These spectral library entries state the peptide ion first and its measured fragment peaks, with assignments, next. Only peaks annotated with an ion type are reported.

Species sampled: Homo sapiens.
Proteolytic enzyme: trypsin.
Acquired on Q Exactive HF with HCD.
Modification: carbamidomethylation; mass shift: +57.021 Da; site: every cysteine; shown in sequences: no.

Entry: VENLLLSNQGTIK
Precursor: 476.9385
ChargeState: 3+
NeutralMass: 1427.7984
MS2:
	[147.113, 100%] = y1
	[129.102, 94%] = y1-H2O
	[343.161, 74%] = b3
	[747.399, 56%] = y7
	[130.086, 53%] = y1-NH3
	[456.244, 46%] = b4
	[201.123, 42%] = a2
	[418.264, 26%] = y4
	[569.327, 24%] = b5
	[428.248, 21%] = a4
	[660.369, 19%] = y6
//
Chance of being right: 0.99